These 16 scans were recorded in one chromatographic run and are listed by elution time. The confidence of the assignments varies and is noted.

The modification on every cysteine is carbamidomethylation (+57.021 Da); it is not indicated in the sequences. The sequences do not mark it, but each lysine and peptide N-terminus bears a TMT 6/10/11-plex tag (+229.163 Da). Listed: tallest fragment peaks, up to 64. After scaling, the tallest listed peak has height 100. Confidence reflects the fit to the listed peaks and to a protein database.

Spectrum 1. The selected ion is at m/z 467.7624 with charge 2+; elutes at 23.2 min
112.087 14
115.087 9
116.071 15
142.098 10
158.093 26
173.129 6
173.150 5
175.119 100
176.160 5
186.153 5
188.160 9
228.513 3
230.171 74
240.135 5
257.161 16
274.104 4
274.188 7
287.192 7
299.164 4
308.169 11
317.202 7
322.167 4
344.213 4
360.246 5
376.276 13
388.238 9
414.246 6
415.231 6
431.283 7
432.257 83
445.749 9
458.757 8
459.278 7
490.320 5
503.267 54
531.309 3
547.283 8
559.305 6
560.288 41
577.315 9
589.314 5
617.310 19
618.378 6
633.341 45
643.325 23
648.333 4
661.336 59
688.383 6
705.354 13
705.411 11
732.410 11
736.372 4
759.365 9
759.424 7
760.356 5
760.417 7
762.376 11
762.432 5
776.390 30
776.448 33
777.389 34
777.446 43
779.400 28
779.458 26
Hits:
1. GSADTVR [0.55]
Fragment annotation:
112.087 14 immonium R-NH3
115.087 9 unknown
116.071 15 unknown
142.098 10 unknown
158.093 26 y1-NH3
173.129 6 unknown
173.150 5 unknown
175.119 100 y1
176.160 5 unknown
186.153 5 unknown
188.160 9 unknown
228.513 3 unknown
230.171 74 cleaved tag
240.135 5 unknown
257.161 16 y2-NH3
274.104 4 internal-SAD
274.188 7 y2
287.192 7 b1
299.164 4 unknown
308.169 11 unknown
317.202 7 unknown
322.167 4 unknown
344.213 4 unknown
360.246 5 unknown
376.276 13 unknown
388.238 9 unknown
414.246 6 unknown
415.231 6 unknown
431.283 7 unknown
432.257 83 unknown
445.749 9 unknown
458.757 8 parent-H2O++
459.278 7 unknown
490.320 5 unknown
503.267 54 unknown
531.309 3 unknown
547.283 8 unknown
559.305 6 unknown
560.288 41 b4
577.315 9 unknown
589.314 5 unknown
617.310 19 unknown
618.378 6 unknown
633.341 45 a5
643.325 23 b5-H2O
648.333 4 y6
661.336 59 b5
688.383 6 unknown
705.354 13 unknown
705.411 11 unknown
732.410 11 unknown
736.372 4 unknown
759.365 9 unknown
759.424 7 unknown
760.356 5 unknown
760.417 7 unknown
762.376 11 unknown
762.432 5 unknown
776.390 30 unknown
776.448 33 unknown
777.389 34 unknown
777.446 43 unknown
779.400 28 unknown
779.458 26 unknown

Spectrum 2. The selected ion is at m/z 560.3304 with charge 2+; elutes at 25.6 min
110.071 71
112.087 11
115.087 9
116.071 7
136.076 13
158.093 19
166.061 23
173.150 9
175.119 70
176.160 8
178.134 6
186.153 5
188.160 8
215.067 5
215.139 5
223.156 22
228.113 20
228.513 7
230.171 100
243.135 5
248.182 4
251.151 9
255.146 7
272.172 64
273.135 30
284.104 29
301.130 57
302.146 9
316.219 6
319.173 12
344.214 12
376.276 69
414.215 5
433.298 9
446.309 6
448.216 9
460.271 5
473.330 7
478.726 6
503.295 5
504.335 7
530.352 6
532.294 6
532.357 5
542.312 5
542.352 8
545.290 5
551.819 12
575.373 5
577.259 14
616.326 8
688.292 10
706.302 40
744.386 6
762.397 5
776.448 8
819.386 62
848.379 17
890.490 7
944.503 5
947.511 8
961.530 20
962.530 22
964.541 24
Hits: no peptide assigned

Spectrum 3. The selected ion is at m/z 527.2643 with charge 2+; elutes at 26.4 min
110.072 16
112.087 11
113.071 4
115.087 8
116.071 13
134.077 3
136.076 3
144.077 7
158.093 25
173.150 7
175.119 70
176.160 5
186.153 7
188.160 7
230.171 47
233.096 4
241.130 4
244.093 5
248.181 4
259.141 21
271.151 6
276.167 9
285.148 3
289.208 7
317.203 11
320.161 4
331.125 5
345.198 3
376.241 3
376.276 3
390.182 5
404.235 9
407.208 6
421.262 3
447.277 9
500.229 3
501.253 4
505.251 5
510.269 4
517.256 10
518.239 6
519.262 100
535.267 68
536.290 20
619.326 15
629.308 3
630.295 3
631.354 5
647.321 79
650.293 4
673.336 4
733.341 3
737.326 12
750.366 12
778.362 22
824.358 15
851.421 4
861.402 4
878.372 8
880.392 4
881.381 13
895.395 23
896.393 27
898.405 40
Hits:
1. SSDQMTR [0.95]
Modified residues: only the fixed ones | Calculated monoisotopic mass: 1052.5123 Da | Error: +1.6 ppm | Backbone bonds with an ion: 6 of 6 | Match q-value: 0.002 | Protein's organism: Saccharomyces cerevisiae | Stretches of unproven order: none
Fragment annotation:
110.072 16 unknown
112.087 11 immonium R-NH3
113.071 4 unknown
115.087 8 unknown
116.071 13 unknown
134.077 3 unknown
136.076 3 unknown
144.077 7 unknown
158.093 25 y1-NH3
173.150 7 unknown
175.119 70 y1
176.160 5 unknown
186.153 7 unknown
188.160 7 unknown
230.171 47 cleaved tag
233.096 4 internal-MT
241.130 4 unknown
244.093 5 internal-DQ
248.181 4 unknown
259.141 21 y2-NH3
271.151 6 unknown
276.167 9 y2
285.148 3 unknown
289.208 7 a1
317.203 11 b1
320.161 4 unknown
331.125 5 internal-SDQ
345.198 3 unknown
376.241 3 a2
376.276 3 unknown
390.182 5 y3-NH3
404.235 9 b2
407.208 6 y3
421.262 3 unknown
447.277 9 unknown
500.229 3 unknown
501.253 4 b3-H2O
505.251 5 unknown
510.269 4 unknown
517.256 10 y4-H2O
518.239 6 y4-NH3
519.262 100 b3
535.267 68 y4
536.290 20 unknown
619.326 15 a4
629.308 3 b4-H2O
630.295 3 b4-NH3
631.354 5 unknown
647.321 79 b4
650.293 4 y5
673.336 4 unknown
733.341 3 unknown
737.326 12 y6
750.366 12 a5
778.362 22 b5
824.358 15 unknown
851.421 4 unknown
861.402 4 b6-H2O
878.372 8 unknown
880.392 4 unknown
881.381 13 unknown
895.395 23 unknown
896.393 27 unknown
898.405 40 unknown

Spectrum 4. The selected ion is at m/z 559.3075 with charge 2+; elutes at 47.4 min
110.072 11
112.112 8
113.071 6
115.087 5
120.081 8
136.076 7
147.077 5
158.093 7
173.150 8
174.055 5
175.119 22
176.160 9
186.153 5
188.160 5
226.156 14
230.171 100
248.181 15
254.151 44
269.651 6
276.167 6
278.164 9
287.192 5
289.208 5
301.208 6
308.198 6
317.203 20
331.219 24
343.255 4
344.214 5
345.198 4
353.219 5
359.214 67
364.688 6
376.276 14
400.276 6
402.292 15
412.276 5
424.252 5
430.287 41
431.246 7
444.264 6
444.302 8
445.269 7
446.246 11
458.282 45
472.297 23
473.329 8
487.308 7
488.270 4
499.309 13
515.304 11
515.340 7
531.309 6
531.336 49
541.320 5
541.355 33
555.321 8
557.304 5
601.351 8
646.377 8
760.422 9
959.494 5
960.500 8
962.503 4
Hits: none found

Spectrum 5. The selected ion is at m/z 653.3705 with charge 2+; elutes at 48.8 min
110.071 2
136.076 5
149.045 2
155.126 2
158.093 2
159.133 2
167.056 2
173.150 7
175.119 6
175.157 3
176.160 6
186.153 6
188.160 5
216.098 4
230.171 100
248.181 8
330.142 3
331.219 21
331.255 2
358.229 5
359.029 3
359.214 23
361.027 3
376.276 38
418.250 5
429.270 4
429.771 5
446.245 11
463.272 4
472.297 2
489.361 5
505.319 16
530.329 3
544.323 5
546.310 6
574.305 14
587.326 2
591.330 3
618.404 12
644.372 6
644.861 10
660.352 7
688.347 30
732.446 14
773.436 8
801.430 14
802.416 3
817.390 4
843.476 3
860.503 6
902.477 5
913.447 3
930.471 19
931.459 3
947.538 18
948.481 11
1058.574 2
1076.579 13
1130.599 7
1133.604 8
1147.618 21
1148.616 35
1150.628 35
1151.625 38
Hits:
1. ESQNLEK [0.95]
Modified residues: only the fixed ones | Calculated monoisotopic mass: 1304.7342 Da | Error: -5.9 ppm | Backbone bonds with an ion: 6 of 6 | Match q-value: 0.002 | Protein's organism: Saccharomyces cerevisiae | Stretches of unproven order: none
Fragment annotation:
110.071 2 unknown
136.076 5 unknown
149.045 2 unknown
155.126 2 unknown
158.093 2 unknown
159.133 2 unknown
167.056 2 unknown
173.150 7 unknown
175.119 6 unknown
175.157 3 unknown
176.160 6 unknown
186.153 6 unknown
188.160 5 unknown
216.098 4 unknown
230.171 100 cleaved tag
248.181 8 unknown
330.142 3 internal-SQN
331.219 21 a1
331.255 2 unknown
358.229 5 unknown
359.029 3 unknown
359.214 23 b1
361.027 3 unknown
376.276 38 y1
418.250 5 a2
429.270 4 unknown
429.771 5 unknown
446.245 11 b2
463.272 4 unknown
472.297 2 unknown
489.361 5 unknown
505.319 16 y2
530.329 3 unknown
544.323 5 unknown
546.310 6 a3
574.305 14 b3
587.326 2 unknown
591.330 3 unknown
618.404 12 y3
644.372 6 parent-H2O++
644.861 10 parent-NH3++
660.352 7 a4
688.347 30 b4
732.446 14 y4
773.436 8 a5
801.430 14 b5
802.416 3 unknown
817.390 4 unknown
843.476 3 y5-NH3
860.503 6 y5
902.477 5 a6
913.447 3 b6-NH3
930.471 19 b6
931.459 3 unknown
947.538 18 y6
948.481 11 unknown
1058.574 2 unknown
1076.579 13 unknown
1130.599 7 unknown
1133.604 8 unknown
1147.618 21 unknown
1148.616 35 unknown
1150.628 35 unknown
1151.625 38 unknown

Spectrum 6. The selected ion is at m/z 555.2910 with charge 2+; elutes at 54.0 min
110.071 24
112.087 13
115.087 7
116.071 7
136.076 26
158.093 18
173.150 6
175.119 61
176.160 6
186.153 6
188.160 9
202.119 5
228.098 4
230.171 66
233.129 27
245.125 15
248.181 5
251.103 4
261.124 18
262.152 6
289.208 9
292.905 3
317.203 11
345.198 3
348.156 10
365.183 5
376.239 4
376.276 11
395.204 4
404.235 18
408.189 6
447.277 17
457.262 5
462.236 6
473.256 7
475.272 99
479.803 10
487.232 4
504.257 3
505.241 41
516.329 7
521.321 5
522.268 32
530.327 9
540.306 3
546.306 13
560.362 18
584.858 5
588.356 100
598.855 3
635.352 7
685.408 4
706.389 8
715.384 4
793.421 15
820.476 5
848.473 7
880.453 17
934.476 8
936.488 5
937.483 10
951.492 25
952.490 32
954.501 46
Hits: unassigned

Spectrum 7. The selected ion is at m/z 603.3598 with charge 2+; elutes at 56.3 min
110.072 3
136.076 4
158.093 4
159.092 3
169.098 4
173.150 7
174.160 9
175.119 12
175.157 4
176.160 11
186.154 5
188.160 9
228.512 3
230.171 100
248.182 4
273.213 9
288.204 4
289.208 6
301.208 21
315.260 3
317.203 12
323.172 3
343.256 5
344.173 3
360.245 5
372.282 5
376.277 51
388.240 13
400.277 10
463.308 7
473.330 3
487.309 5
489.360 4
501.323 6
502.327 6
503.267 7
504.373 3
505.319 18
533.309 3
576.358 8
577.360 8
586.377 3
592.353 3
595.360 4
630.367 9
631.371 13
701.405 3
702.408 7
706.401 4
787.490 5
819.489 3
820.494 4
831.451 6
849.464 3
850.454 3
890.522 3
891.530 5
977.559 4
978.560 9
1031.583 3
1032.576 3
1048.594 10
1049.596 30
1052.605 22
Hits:
1. SALEAEK [0.75]
Fragment annotation:
110.072 3 unknown
136.076 4 unknown
158.093 4 unknown
159.092 3 unknown
169.098 4 unknown
173.150 7 unknown
174.160 9 unknown
175.119 12 unknown
175.157 4 unknown
176.160 11 unknown
186.154 5 unknown
188.160 9 unknown
228.512 3 unknown
230.171 100 cleaved tag
248.182 4 unknown
273.213 9 unknown
288.204 4 unknown
289.208 6 a1
301.208 21 unknown
315.260 3 unknown
317.203 12 b1
323.172 3 unknown
343.256 5 unknown
344.173 3 unknown
360.245 5 a2
372.282 5 unknown
376.277 51 y1
388.240 13 b2
400.277 10 unknown
463.308 7 unknown
473.330 3 a3
487.309 5 y2-H2O
489.360 4 unknown
501.323 6 b3
502.327 6 unknown
503.267 7 unknown
504.373 3 unknown
505.319 18 y2
533.309 3 unknown
576.358 8 y3
577.360 8 unknown
586.377 3 unknown
592.353 3 unknown
595.360 4 unknown
630.367 9 b4
631.371 13 unknown
701.405 3 b5
702.408 7 unknown
706.401 4 unknown
787.490 5 unknown
819.489 3 unknown
820.494 4 unknown
831.451 6 unknown
849.464 3 unknown
850.454 3 unknown
890.522 3 unknown
891.530 5 unknown
977.559 4 unknown
978.560 9 unknown
1031.583 3 unknown
1032.576 3 unknown
1048.594 10 unknown
1049.596 30 unknown
1052.605 22 unknown

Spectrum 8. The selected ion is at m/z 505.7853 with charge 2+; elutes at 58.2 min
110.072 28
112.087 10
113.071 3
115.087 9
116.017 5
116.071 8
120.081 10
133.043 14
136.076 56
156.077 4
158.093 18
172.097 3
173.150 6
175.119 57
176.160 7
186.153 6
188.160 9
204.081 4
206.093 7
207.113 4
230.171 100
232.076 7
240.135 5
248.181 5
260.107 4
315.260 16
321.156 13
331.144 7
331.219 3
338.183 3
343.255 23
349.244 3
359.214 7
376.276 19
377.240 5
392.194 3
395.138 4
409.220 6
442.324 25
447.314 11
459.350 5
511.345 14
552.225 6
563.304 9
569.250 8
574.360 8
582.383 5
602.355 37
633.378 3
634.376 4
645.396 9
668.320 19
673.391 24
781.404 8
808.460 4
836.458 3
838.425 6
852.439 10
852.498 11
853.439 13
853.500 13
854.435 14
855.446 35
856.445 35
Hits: unidentified

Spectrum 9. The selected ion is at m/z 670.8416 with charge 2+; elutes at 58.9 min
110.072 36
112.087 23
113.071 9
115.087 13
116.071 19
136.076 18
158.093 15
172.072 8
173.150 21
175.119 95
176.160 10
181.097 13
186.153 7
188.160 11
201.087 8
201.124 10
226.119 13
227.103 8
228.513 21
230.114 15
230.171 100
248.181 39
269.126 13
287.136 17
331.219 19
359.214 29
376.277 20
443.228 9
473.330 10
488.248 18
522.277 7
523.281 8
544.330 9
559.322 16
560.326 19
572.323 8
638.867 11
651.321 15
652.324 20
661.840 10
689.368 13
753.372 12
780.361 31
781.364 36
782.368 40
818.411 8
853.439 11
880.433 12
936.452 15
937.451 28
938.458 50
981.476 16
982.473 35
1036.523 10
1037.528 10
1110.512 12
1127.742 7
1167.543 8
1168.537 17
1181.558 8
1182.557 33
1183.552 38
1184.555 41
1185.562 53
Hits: unknown

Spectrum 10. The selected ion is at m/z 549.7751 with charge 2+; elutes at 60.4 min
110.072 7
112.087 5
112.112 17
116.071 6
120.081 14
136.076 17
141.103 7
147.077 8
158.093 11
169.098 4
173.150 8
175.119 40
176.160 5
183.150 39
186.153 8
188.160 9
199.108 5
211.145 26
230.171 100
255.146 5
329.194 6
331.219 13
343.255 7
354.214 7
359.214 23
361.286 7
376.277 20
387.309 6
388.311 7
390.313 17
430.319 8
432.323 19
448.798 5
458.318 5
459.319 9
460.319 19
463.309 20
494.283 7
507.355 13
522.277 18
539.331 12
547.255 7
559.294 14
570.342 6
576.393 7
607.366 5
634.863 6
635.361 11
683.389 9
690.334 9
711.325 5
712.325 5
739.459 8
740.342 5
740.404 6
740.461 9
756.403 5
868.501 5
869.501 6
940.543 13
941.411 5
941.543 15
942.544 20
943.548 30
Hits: no peptide assigned

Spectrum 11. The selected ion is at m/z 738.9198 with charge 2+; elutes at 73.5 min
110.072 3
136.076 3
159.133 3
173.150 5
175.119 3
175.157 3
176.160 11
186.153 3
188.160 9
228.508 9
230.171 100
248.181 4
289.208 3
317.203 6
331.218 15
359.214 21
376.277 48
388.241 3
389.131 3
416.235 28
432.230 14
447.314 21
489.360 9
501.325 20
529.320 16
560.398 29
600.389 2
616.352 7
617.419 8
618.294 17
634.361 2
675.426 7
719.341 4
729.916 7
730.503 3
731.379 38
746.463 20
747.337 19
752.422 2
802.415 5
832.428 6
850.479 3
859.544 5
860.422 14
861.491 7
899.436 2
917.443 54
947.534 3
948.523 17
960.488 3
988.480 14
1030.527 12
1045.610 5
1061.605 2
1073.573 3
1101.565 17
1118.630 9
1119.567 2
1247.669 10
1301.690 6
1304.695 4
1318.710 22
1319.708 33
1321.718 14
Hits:
1. ESINEDALK [0.70]
Fragment annotation:
110.072 3 unknown
136.076 3 unknown
159.133 3 unknown
173.150 5 unknown
175.119 3 unknown
175.157 3 unknown
176.160 11 unknown
186.153 3 unknown
188.160 9 unknown
228.508 9 unknown
230.171 100 cleaved tag
248.181 4 unknown
289.208 3 unknown
317.203 6 unknown
331.218 15 a1
359.214 21 b1
376.277 48 y1
388.241 3 unknown
389.131 3 unknown
416.235 28 unknown
432.230 14 unknown
447.314 21 unknown
489.360 9 y2
501.325 20 unknown
529.320 16 unknown
560.398 29 y3
600.389 2 unknown
616.352 7 unknown
617.419 8 unknown
618.294 17 unknown
634.361 2 unknown
675.426 7 y4
719.341 4 unknown
729.916 7 parent-H2O++
730.503 3 unknown
731.379 38 unknown
746.463 20 unknown
747.337 19 unknown
752.422 2 unknown
802.415 5 b5
832.428 6 unknown
850.479 3 unknown
859.544 5 unknown
860.422 14 unknown
861.491 7 unknown
899.436 2 b6-H2O
917.443 54 b6
947.534 3 unknown
948.523 17 unknown
960.488 3 a7
988.480 14 b7
1030.527 12 unknown
1045.610 5 unknown
1061.605 2 unknown
1073.573 3 a8
1101.565 17 b8
1118.630 9 y8
1119.567 2 unknown
1247.669 10 unknown
1301.690 6 unknown
1304.695 4 unknown
1318.710 22 unknown
1319.708 33 unknown
1321.718 14 unknown

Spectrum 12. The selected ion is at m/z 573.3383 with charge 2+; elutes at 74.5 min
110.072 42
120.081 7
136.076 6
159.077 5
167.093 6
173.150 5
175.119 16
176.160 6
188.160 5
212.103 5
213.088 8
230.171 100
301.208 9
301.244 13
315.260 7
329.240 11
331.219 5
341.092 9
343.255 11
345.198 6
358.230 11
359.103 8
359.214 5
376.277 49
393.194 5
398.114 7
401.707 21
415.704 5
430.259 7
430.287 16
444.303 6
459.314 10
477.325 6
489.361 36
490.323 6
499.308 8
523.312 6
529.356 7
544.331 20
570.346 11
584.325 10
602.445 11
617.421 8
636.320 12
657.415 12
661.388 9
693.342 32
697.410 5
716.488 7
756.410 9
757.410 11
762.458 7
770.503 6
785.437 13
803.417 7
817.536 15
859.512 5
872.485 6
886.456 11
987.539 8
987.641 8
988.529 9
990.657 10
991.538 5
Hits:
1. LFNGPNVR [0.65]
Fragment annotation:
110.072 42 unknown
120.081 7 immonium F
136.076 6 unknown
159.077 5 unknown
167.093 6 unknown
173.150 5 unknown
175.119 16 y1
176.160 6 unknown
188.160 5 unknown
212.103 5 unknown
213.088 8 unknown
230.171 100 cleaved tag
301.208 9 unknown
301.244 13 unknown
315.260 7 a1
329.240 11 unknown
331.219 5 unknown
341.092 9 unknown
343.255 11 b1
345.198 6 unknown
358.230 11 unknown
359.103 8 unknown
359.214 5 unknown
376.277 49 unknown
393.194 5 unknown
398.114 7 unknown
401.707 21 unknown
415.704 5 unknown
430.259 7 unknown
430.287 16 unknown
444.303 6 unknown
459.314 10 unknown
477.325 6 unknown
489.361 36 unknown
490.323 6 b2
499.308 8 unknown
523.312 6 unknown
529.356 7 unknown
544.331 20 unknown
570.346 11 unknown
584.325 10 unknown
602.445 11 unknown
617.421 8 unknown
636.320 12 unknown
657.415 12 unknown
661.388 9 b4
693.342 32 unknown
697.410 5 unknown
716.488 7 unknown
756.410 9 unknown
757.410 11 unknown
762.458 7 unknown
770.503 6 unknown
785.437 13 unknown
803.417 7 y7
817.536 15 unknown
859.512 5 unknown
872.485 6 b6
886.456 11 unknown
987.539 8 unknown
987.641 8 unknown
988.529 9 unknown
990.657 10 unknown
991.538 5 unknown

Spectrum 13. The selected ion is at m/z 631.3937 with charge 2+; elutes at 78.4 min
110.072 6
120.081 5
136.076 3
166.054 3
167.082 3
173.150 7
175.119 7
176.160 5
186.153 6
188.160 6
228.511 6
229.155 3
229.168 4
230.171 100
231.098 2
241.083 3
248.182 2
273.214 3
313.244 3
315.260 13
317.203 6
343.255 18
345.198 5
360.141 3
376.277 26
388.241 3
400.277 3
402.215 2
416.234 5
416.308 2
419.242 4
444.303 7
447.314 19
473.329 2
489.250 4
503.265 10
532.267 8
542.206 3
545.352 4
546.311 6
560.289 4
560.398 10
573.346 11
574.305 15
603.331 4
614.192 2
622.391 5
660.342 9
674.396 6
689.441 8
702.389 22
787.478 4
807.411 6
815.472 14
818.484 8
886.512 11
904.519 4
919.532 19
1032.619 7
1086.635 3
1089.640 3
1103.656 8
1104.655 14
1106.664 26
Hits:
1. ITEELAK [0.65]
2. LTEELAK [0.25]
The I/L forms fit the peaks equally well.
Fragment annotation (best match):
110.072 6 unknown
120.081 5 unknown
136.076 3 unknown
166.054 3 unknown
167.082 3 unknown
173.150 7 unknown
175.119 7 unknown
176.160 5 unknown
186.153 6 unknown
188.160 6 unknown
228.511 6 unknown
229.155 3 unknown
229.168 4 unknown
230.171 100 cleaved tag
231.098 2 unknown
241.083 3 unknown
248.182 2 unknown
273.214 3 unknown
313.244 3 unknown
315.260 13 a1
317.203 6 unknown
343.255 18 b1
345.198 5 unknown
360.141 3 internal-TEE
376.277 26 y1
388.241 3 unknown
400.277 3 unknown
402.215 2 unknown
416.234 5 unknown
416.308 2 a2
419.242 4 unknown
444.303 7 b2
447.314 19 y2
473.329 2 unknown
489.250 4 unknown
503.265 10 unknown
532.267 8 unknown
542.206 3 unknown
545.352 4 a3
546.311 6 unknown
560.289 4 unknown
560.398 10 y3
573.346 11 b3
574.305 15 unknown
603.331 4 unknown
614.192 2 unknown
622.391 5 parent-H2O++
660.342 9 unknown
674.396 6 a4
689.441 8 y4
702.389 22 b4
787.478 4 a5
807.411 6 unknown
815.472 14 b5
818.484 8 y5
886.512 11 b6
904.519 4 unknown
919.532 19 y6
1032.619 7 unknown
1086.635 3 unknown
1089.640 3 unknown
1103.656 8 unknown
1104.655 14 unknown
1106.664 26 unknown

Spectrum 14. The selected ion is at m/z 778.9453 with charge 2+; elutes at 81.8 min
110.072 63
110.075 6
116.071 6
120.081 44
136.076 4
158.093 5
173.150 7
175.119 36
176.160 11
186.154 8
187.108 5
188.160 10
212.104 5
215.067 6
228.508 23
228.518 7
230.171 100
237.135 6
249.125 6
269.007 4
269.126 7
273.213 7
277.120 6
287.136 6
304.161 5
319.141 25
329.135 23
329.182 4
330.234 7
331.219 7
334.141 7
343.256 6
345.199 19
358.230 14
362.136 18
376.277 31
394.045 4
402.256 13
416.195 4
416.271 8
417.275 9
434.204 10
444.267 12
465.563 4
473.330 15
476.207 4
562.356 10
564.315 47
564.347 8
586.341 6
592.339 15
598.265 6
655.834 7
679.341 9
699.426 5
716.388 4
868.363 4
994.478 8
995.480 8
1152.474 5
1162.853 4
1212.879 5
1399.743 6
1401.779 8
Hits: not identified

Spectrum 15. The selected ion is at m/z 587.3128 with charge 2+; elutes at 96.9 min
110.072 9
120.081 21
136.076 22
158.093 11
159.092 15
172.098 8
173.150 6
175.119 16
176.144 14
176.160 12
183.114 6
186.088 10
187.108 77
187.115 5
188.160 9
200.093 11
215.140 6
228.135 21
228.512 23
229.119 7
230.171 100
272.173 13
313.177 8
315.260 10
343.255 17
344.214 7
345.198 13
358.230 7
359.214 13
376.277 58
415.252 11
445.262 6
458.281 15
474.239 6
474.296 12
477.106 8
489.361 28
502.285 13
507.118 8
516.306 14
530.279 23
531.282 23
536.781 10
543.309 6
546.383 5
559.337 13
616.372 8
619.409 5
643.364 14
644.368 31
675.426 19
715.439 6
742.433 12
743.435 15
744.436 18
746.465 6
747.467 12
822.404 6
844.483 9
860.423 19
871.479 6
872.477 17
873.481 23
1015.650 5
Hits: unidentified

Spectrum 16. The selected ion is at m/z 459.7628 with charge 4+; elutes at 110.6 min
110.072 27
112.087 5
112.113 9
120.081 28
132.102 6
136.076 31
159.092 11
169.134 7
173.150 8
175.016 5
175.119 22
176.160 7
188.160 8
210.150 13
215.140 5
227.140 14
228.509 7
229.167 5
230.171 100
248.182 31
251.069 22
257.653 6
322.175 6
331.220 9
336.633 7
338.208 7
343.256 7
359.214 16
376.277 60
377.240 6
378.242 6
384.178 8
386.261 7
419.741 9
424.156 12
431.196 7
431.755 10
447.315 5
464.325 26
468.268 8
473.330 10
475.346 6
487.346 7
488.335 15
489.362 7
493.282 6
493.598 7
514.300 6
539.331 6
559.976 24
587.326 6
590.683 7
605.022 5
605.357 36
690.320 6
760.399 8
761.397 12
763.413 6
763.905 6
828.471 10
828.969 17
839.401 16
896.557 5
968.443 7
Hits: none found

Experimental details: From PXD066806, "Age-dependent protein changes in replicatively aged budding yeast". organism=Saccharomyces cerevisiae. Sample details: strain: BY4743 (diploid); material: isolated nuclei. Digestion enzyme: trypsin. Data were collected on Q Exactive.